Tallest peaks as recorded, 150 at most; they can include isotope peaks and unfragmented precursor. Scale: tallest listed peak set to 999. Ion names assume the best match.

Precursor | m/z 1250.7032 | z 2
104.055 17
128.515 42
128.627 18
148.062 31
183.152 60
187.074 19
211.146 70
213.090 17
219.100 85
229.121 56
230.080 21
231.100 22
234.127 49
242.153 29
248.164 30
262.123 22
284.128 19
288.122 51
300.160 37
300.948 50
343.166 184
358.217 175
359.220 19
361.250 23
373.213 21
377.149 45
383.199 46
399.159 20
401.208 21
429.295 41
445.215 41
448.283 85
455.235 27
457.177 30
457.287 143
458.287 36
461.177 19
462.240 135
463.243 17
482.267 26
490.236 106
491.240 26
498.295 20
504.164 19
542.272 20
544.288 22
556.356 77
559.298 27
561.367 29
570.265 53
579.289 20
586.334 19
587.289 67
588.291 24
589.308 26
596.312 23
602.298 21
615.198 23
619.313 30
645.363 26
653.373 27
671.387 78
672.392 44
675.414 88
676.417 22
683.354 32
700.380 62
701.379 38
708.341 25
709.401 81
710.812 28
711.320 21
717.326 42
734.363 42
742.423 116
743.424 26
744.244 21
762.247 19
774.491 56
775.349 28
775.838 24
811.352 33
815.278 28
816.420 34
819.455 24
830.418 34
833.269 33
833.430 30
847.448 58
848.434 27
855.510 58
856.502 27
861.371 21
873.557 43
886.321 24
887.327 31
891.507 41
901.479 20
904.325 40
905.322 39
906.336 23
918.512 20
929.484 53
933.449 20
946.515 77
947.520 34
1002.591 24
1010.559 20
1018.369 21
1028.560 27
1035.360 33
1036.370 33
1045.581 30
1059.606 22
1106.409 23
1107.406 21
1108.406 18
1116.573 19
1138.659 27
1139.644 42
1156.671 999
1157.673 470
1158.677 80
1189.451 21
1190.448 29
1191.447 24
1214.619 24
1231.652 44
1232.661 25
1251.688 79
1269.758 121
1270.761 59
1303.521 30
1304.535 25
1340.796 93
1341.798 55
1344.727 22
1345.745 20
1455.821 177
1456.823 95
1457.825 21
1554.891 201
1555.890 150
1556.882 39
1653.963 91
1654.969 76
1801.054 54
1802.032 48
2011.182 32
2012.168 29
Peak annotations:
183.152 → int(PI-CO)
187.074 → int(DA)
211.146 → int(PI)
229.121 → b_2+
230.080 → int(DN)
234.127 → int(NF-CO)
248.164 → y_2+
262.123 → int(NF)
284.128 → int(PGE)
300.160 → int(DAI)
343.166 → b_3+
358.217 → int(FPI)
359.220 → int(FPI) 13C
361.250 → y_3+
377.149 → int(DNF)
383.199 → int(PGEV)
448.283 → y_4+
457.287 → int(PIFV)
458.287 → int(PIFV) 13C
462.240 → a_4+
463.243 → a_4+ 13C
482.267 → int(PGEVV)
490.236 → b_4+
491.240 → b_4+ 13C
556.356 → int(PIFVV)
559.298 → a_5+
561.367 → y_5+
570.265 → b_5-NH3+
587.289 → b_5+
588.291 → b_5+ 13C
596.312 → int(PGEVVN)
671.387 → int(PIFVVD)
672.392 → int(PIFVVD) 13C
675.414 → y_6+
676.417 → y_6+ 13C
683.354 → b_6-NH3+
700.380 → b_6+
701.379 → b_6+ 13C
819.455 → a_7+
830.418 → b_7-NH3+
847.448 → b_7+
873.557 → y_8+
929.484 → b_8-NH3+
946.515 → b_8+
947.520 → b_8+ 13C
1002.591 → y_9+
1028.560 → b_9-NH3+
1045.581 → b_9+
1138.659 → y_11-H2O+
1139.644 → y_11-NH3+
1156.671 → y_11+
1157.673 → y_11+ 13C
1158.677 → y_11+ 13C2
1214.619 → b_11-NH3+
1231.652 → b_11+
1232.661 → b_11+ 13C
1269.758 → y_12+
1270.761 → y_12+ 13C
1340.796 → y_13+
1341.798 → y_13+ 13C
1344.727 → b_12+
1455.821 → y_14+
1456.823 → y_14+ 13C
1457.825 → y_14+ 13C2
1554.891 → y_15+
1555.890 → y_15+ 13C
1556.882 → y_15+ 13C2
1653.963 → y_16+
1654.969 → y_16+ 13C
2011.182 → y_19+
Best hit: IDNFPIFVVDAIPGEVVNLSITK
Match probability: 0.99
Not ruled out: nothing close
Modified residues: none; Molecular formula: C117H186N26O34; Calculated monoisotopic mass: 2499.3625 Da; Share of listed intensity explained: 69%; Bonds covered: 18 of 22; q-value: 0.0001; Observed mass: 2499.392 Da; Order taken from the database: I1-D2, P13-G14, T22-K23

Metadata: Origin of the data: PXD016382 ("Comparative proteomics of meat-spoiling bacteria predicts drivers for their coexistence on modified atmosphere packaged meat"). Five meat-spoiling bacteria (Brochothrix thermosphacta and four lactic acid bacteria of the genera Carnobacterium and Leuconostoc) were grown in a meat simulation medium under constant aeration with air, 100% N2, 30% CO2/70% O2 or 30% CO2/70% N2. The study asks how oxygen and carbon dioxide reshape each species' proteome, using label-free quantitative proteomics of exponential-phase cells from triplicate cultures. Recorded for this sample: material: bacterial cells; medium: meat simulation medium; time: exponential growth phase. The digestion used trypsin. MS2 spectra: HCD, acquired on Q Exactive HF-X.